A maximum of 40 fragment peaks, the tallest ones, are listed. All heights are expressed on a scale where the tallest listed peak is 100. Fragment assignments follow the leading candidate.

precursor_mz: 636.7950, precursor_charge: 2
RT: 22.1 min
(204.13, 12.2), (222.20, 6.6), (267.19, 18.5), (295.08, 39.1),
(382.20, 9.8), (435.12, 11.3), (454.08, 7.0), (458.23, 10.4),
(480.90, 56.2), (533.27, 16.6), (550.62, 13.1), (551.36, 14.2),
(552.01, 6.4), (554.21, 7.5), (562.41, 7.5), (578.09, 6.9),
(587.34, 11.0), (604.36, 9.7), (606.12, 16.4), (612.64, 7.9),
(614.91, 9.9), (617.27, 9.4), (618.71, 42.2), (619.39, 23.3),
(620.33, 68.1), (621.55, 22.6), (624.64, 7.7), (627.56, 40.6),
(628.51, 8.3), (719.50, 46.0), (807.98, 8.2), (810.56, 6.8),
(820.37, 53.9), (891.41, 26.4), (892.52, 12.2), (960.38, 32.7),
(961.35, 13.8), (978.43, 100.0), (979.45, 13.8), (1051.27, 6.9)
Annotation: {"y2": 204.13, "y5": 533.27, "y6": 620.33, "y7": 719.50, "y8": 820.37, "y9": 891.41, "y10": 978.43, "b2": 295.08, "b3": 382.20, "b5": 554.21, "y10-H2O++": 480.90, "y11-H2O++": 562.41, "b4-H2O": 435.12, "a2": 267.19, "precursor-H2O++": 627.56, "y9 isotope": 892.52, "y10 isotope": 979.45}
Peptide call: MYSATVSDDVGK - 0.99
Intensity explained: 64%
Neutral mass: 1271.575 Da

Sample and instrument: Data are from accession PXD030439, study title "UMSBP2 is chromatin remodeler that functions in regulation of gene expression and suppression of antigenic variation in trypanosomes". The biological material was derived from Trypanosoma brucei. Recorded for this sample: material: cell lysate; treatment: affinity pull-down with TbUMSBP2 bait; extract: high-salt eluate, SDS-PAGE gel band, tryptic digest. Digest: trypsin. The fragmentation method was CID, and the measurements were made on LTQ Orbitrap. Expect fragment mass errors of up to 0.5 m/z.